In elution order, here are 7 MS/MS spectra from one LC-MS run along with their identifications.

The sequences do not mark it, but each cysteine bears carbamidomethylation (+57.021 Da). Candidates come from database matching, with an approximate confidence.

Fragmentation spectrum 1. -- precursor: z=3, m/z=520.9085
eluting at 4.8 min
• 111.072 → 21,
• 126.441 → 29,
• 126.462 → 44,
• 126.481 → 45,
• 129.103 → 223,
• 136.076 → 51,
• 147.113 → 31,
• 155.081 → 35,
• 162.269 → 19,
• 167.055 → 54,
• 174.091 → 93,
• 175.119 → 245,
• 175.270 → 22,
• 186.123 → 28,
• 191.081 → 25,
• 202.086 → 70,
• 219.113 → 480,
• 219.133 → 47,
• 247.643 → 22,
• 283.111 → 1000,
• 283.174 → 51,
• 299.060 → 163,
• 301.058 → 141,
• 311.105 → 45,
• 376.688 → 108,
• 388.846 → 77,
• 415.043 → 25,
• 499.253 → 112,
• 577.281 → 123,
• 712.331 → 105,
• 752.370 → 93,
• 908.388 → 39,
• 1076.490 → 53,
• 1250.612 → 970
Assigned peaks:
175.12,y1
247.64,y3++
752.37,y5
376.69,y5++
577.28,y9++
1250.61,y10
311.11,b2
283.11,a2
155.08,PG internal
186.12,GK internal
283.17,PGK internal
499.25,PGKTD internal
136.08,Imm-Y
Candidates, best first:
1. M(ox)YPGKTDEEYRR, 0.90
Modifications: oxidation on M1 | Formula: C66H101N19O23S | Monoisotopic mass: 1559.7038 Da | Mass error: -0.1 ppm | Cleavages seen: 5 of 11 | Source protein: ABC transporter domain-containing protein (SMACR_00638, A0A8S8ZE05) | Measured neutral mass: 1559.704 Da

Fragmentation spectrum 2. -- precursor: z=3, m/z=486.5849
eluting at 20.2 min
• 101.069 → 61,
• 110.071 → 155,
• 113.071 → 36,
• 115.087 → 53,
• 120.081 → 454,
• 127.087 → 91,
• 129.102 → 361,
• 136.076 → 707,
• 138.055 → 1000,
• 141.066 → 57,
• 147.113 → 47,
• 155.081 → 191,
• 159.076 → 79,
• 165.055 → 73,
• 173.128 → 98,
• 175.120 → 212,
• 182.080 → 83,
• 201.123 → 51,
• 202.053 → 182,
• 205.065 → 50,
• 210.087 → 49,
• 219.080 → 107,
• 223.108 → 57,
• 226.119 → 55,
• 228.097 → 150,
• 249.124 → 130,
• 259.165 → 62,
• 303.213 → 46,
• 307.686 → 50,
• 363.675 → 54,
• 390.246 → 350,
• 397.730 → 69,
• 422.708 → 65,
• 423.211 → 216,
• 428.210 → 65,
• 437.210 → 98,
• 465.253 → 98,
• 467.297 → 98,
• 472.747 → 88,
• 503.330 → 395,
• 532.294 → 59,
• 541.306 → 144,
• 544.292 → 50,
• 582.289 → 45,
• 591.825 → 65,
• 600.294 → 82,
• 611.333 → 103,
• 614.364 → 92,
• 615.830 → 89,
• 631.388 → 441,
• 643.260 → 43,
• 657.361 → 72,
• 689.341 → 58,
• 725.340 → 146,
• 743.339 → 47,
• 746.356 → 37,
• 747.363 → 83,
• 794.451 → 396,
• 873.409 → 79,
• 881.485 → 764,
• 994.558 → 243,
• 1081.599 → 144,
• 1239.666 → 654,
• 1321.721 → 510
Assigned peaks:
175.12,y1
303.21,y2
390.25,y3
503.33,y4
631.39,y5
794.45,y6
397.73,y6++
881.49,y7
994.56,y8
1081.60,y9
541.31,y9++
591.83,y10++
1239.67,y11
219.08,b2
614.36,y5-NH3
307.69,y5-NH3++
532.29,y9-H2O++
611.33,y11-H2O++
155.08,b2-CH4SO
465.25,precursor-CH4SO+++
141.07,GT-H2O internal
159.08,GT internal
173.13,SL-CO internal
201.12,SL internal
205.07,M(ox)G internal
101.07,Imm-Q
136.08,Imm-Y
Candidates, best first:
1. AM(ox)GTSLSYQISKR, 0.99
Modifications: oxidation on M2 | Formula: C61H104N18O21S | Monoisotopic mass: 1456.7344 Da | Mass error: -1.1 ppm | Cleavages seen: 11 of 12 | Source protein: Glutamate synthase [NADH] (SMACR_02431, A0A8S8ZNE8) | Measured neutral mass: 1456.733 Da

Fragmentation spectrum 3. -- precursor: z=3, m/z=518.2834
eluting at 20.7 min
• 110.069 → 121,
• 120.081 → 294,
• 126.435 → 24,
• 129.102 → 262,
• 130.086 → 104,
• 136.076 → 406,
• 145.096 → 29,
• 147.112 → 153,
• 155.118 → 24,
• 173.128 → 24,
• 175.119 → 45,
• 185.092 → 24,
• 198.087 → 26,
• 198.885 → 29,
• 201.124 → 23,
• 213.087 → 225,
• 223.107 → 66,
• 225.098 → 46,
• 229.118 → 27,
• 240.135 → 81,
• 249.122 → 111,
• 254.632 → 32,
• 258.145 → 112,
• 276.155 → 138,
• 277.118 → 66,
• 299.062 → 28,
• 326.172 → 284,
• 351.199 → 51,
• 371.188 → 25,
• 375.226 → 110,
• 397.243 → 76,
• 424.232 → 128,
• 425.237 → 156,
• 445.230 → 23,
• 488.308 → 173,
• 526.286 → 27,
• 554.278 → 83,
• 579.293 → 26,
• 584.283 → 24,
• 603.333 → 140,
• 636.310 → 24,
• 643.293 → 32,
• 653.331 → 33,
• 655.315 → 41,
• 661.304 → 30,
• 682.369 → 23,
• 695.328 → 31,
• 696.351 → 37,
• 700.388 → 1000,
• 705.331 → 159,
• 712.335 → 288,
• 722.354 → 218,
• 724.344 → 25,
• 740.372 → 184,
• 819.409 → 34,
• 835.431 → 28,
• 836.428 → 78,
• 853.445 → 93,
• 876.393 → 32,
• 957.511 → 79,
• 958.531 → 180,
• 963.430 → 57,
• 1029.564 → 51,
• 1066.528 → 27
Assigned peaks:
147.11,y1
276.16,y2
375.23,y3
488.31,y4
603.33,y5
700.39,y6
957.51,y9
424.23,b4
653.33,b7
740.37,b8
853.45,b9
129.10,y1-H2O
130.09,y1-NH3
258.15,y2-H2O
682.37,y6-H2O
254.63,b5-NH3++
579.29,b6-NH3
636.31,b7-NH3
722.35,b8-H2O
835.43,b9-H2O
836.43,b9-NH3
173.13,SL-CO internal
185.09,PD-CO internal
201.12,SL internal
213.09,PD internal
225.10,SH internal
229.12,DL internal
326.17,LPD internal
425.24,PDLV internal
554.28,PDLVE internal
110.07,Imm-H
Candidates, best first:
1. KASHTAGSLPDLVEK, 0.99
Modifications: none | Formula: C67H113N19O23 | Monoisotopic mass: 1551.8257 Da | Mass error: +1.7 ppm | Cleavages seen: 10 of 14 | Source protein: Pathogen-related protein (SMACR_04517, A0A8S8ZL41) | Measured neutral mass: 1551.828 Da

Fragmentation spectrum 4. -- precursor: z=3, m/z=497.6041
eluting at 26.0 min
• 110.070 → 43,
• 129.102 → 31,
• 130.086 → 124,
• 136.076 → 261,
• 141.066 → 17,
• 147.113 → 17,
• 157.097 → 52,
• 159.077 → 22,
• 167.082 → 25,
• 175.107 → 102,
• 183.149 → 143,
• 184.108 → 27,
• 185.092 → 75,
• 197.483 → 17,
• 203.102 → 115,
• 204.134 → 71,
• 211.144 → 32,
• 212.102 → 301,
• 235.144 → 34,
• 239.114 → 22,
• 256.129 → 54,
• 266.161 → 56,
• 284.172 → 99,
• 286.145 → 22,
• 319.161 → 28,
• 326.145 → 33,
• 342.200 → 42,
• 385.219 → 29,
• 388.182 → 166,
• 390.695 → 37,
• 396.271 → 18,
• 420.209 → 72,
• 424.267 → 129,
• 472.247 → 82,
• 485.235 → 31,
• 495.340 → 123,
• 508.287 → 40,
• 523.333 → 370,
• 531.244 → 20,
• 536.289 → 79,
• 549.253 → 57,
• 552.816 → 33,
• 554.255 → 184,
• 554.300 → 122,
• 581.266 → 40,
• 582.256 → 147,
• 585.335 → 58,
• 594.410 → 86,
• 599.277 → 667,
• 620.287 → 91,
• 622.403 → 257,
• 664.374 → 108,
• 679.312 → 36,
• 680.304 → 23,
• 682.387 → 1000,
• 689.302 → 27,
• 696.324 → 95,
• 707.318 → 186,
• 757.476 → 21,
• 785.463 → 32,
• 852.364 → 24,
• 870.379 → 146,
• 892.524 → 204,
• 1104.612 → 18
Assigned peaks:
147.11,y1
284.17,y2
385.22,y3
472.25,y4
585.34,y5
682.39,y6
892.52,y8
203.10,b2
388.18,b4
485.24,b5
599.28,b6
696.32,b7
129.10,y1-H2O
130.09,y1-NH3
266.16,y2-H2O
184.11,y3-H2O++
664.37,y6-H2O
185.09,b2-H2O
256.13,b3-H2O
581.27,b6-H2O
582.26,b6-NH3
175.11,a2
183.15,PL-CO internal
211.14,PL internal
212.10,NP internal
239.11,TH internal
326.15,NPN internal
110.07,Imm-H
Candidates, best first:
1. TTANPNPLPLSTHK, 0.99
Modifications: none | Formula: C65H107N19O21 | Monoisotopic mass: 1489.7889 Da | Mass error: +1.1 ppm | Cleavages seen: 11 of 13 | Source protein: Uncharacterized protein (SMACR_08180, A0A8S8ZIR6) | Measured neutral mass: 1489.790 Da
Probably co-isolated: RGPLVVYSAETDGK (3+), giving y2 204.13, y3 319.16, y4 420.21, b4 424.27, b5 523.33, y5 549.25, y6 620.29, b6 622.40, y7 707.32, b7 785.46, y8 870.38

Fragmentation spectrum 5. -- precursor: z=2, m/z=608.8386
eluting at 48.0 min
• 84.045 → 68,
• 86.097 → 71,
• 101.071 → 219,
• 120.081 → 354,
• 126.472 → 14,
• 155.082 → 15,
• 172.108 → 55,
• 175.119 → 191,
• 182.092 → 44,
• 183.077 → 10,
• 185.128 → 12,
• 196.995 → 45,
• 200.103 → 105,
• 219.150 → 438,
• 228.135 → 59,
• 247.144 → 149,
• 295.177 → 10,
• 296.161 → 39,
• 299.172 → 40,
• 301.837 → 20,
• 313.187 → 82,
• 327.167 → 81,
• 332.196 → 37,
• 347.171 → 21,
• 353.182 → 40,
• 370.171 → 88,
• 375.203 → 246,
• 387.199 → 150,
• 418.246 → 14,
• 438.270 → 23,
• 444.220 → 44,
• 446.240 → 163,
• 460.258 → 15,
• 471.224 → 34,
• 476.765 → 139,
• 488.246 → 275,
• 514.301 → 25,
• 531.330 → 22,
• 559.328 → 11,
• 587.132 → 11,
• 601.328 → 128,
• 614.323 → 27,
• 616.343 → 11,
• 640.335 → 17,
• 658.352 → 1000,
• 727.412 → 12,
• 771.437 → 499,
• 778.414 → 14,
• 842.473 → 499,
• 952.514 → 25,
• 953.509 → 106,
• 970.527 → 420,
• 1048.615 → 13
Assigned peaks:
175.12,y1
387.20,y3
488.25,y4
601.33,y5
658.35,y6
771.44,y7
842.47,y8
970.53,y9
247.14,b2
375.20,b3
446.24,b4
559.33,b5
616.34,b6
370.17,y3-NH3
471.22,y4-NH3
640.34,y6-H2O
952.51,y9-H2O
953.51,y9-NH3
476.77,y9-H2O++
219.15,a2
418.25,a4
531.33,a5
172.11,QA-CO internal
185.13,AL internal
200.10,QA internal
228.14,VQ internal
299.17,VQA internal
313.19,QAL internal
84.05,Imm-Q-NH3
86.10,Imm-L/I
101.07,Imm-Q
120.08,Imm-F
Candidates, best first:
1. FVQALGITPDR, 0.99
Modifications: none | Formula: C55H89N15O16 | Monoisotopic mass: 1215.6612 Da | Mass error: +1.2 ppm | Cleavages seen: 8 of 10 | Source protein: Transcription elongation factor Spt6 (SMACR_06525, A0A8S8ZCZ9) | Measured neutral mass: 1215.663 Da

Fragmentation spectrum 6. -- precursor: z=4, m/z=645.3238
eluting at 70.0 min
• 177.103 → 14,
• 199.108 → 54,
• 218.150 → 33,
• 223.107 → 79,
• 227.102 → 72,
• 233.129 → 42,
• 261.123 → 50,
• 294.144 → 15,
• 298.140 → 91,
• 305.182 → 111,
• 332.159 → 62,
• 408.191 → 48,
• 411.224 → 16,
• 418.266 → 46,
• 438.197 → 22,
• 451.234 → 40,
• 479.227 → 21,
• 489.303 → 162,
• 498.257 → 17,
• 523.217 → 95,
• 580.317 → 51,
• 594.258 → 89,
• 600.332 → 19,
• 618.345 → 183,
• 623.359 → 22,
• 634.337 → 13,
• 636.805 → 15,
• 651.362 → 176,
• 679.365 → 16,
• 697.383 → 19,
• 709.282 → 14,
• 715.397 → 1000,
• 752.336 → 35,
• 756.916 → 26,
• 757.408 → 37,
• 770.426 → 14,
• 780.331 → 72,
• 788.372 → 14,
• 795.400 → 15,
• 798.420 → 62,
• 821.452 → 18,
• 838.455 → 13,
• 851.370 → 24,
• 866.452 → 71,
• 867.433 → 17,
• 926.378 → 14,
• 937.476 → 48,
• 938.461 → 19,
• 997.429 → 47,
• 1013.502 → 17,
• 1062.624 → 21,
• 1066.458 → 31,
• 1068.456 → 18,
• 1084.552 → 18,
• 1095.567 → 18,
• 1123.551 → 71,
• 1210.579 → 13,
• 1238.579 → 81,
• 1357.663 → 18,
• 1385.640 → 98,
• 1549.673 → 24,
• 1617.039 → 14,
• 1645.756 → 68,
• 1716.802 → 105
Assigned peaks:
218.15,y2
305.18,y3
418.27,y4
489.30,y5
618.35,y6
715.40,y7
756.92,y15++
332.16,b3
479.23,b4
594.26,b5
780.33,b6
851.37,b7
1066.46,b9
1645.76,b15
1716.80,b16
600.33,y6-H2O
697.38,y7-H2O
451.23,a4
752.34,a6
199.11,PE-CO internal
227.10,PE internal
233.13,PY-CO internal
261.12,PY internal
298.14,PEA internal
408.19,PYF internal
411.22,PEAL internal
498.26,PEALS internal
523.22,PYFD internal
580.32,PPRGTA internal
Candidates, best first:
1. APYFDWASQPPRGTAAFPEALSAK, 0.99
Modifications: none | Formula: C120H172N30O34 | Monoisotopic mass: 2577.2652 Da | Mass error: +0.3 ppm | Cleavages seen: 14 of 23 | Source protein: tyrosinase (SMACR_01459, A0A8S8ZTB1) | Measured neutral mass: 2577.266 Da

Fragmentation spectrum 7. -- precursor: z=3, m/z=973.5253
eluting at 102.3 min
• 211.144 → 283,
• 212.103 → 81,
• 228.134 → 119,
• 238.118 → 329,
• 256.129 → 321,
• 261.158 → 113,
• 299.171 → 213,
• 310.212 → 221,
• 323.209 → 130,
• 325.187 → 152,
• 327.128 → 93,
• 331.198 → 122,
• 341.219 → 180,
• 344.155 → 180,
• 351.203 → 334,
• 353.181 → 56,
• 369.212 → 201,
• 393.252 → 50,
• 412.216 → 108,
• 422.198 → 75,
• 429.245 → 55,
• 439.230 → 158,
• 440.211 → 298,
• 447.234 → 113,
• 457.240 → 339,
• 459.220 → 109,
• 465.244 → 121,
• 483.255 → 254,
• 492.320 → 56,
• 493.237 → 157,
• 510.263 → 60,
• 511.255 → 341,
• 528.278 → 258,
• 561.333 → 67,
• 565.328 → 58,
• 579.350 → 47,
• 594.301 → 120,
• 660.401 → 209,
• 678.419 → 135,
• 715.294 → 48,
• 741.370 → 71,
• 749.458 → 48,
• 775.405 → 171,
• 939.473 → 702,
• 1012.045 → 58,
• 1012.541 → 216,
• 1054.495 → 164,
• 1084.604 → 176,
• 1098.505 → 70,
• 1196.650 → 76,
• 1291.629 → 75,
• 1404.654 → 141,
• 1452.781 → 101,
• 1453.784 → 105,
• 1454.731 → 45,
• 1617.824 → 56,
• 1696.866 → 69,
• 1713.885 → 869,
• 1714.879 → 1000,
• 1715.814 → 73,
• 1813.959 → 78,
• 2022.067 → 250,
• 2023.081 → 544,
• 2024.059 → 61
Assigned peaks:
261.16,y2
447.23,y3
594.30,y4
741.37,y5
939.47,y7
1054.50,y8
1404.65,y11
1713.89,y14
2023.08,y17
1012.05,y17++
344.16,b4
457.24,b5
528.28,b6
1696.87,y14-NH3
212.10,b3-H2O
327.13,b4-NH3
439.23,b5-H2O
440.21,b5-NH3
510.26,b6-H2O
511.26,b6-NH3
429.25,a5
211.14,IP internal
228.13,NL internal
238.12,PAS-H2O internal
256.13,PAS internal
299.17,ANL internal
310.21,PLV internal
369.21,PASI internal
579.35,PASIPL internal
1714.88,y14 isotope
Candidates, best first:
1. SAANLAPASIPLVPLVNHVDPTFFWNK, 0.90
Modifications: none | Formula: C138H208N34O36 | Monoisotopic mass: 2917.5490 Da | Mass error: +1.7 ppm | Cleavages seen: 12 of 26 | Source protein: Uncharacterized protein (SMACR_04020, A0A8S8ZQE1) | Measured neutral mass: 2917.554 Da

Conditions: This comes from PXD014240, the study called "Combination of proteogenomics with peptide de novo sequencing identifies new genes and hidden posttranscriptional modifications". Sample: Sordaria macrospora. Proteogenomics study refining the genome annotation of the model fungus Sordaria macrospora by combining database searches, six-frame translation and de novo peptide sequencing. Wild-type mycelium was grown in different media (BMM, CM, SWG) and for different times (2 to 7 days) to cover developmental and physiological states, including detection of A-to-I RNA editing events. Conditions of this sample: strain: R19027 (wild type); genotype: wild type; genome: PRJNA391581; material: mycelium; time: 7 days; medium: BMM liquid medium; method: trypsin digestion, pH 8. The enzyme used for digestion was trypsin.